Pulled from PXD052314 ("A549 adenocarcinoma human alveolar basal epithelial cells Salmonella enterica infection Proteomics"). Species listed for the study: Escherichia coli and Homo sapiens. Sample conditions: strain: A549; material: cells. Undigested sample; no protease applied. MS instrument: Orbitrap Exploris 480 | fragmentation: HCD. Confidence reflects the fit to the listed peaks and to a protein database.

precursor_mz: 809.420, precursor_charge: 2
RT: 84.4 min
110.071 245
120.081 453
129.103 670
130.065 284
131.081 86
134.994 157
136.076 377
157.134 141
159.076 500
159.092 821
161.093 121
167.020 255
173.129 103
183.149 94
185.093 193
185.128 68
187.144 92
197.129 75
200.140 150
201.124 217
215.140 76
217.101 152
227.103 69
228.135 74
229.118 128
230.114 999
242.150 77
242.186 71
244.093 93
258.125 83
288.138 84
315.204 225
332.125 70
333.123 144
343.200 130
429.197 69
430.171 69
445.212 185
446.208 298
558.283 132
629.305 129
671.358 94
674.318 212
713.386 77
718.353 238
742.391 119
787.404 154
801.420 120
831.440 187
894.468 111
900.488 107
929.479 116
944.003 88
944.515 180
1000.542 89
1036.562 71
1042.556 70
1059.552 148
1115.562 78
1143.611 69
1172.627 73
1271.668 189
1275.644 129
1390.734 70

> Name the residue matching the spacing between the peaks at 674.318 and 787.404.
Observed 113.086, residue mass 113.084, matched to leucine or isoleucine (L/I).

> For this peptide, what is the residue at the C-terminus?
It is alanine (A).

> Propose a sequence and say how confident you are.
#1 TGAICLDILKDQWAA | confident

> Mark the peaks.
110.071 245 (?)
120.081 453 (?)
129.103 670 (?)
130.065 284 (?)
131.081 86 (a2)
134.994 157 (?)
136.076 377 (?)
157.134 141 (int AI-CO)
159.076 500 (b2)
159.092 821 (W immonium)
161.093 121 (y2)
167.020 255 (?)
173.129 103 (?)
183.149 94 (?)
185.093 193 (?)
185.128 68 (int AI)
187.144 92 (?)
197.129 75 (?)
200.140 150 (?)
201.124 217 (int LD-CO)
215.140 76 (?)
217.101 152 (int IC)
227.103 69 (?)
228.135 74 (?)
229.118 128 (int LD)
230.114 999 (b3)
242.150 77 (int GAI)
242.186 71 (int LK)
244.093 93 (int DQ)
258.125 83 (int WA)
288.138 84 (int AIC)
315.204 225 (a4)
332.125 70 (?)
333.123 144 (?)
343.200 130 (b4)
429.197 69 (?)
430.171 69 (int DQW)
445.212 185 (int ICLD)
446.208 298 (b5)
558.283 132 (?)
629.305 129 (?)
671.358 94 (?)
674.318 212 (b7)
713.386 77 (?)
718.353 238 (y6)
742.391 119 (?)
787.404 154 (b8)
801.420 120 (?)
831.440 187 (y7)
894.468 111 (?)
900.488 107 (b9)
929.479 116 (?)
944.003 88 (?)
944.515 180 (y8)
1000.542 89 (?)
1036.562 71 (?)
1042.556 70 (?)
1059.552 148 (y9)
1115.562 78 (?)
1143.611 69 (b11)
1172.627 73 (y10)
1271.668 189 (b12)
1275.644 129 (y11)
1390.734 70 (?)

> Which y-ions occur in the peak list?
y2, y6, y7, y8, y9, y10 and y11.

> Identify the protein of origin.
Ubiquitin-conjugating enzyme E2 K (UBE2K, P61086, Homo sapiens), residues 88 to 102.

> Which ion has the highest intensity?
m/z 230.114: b3, the first 3 residues (TGA), charge 1+.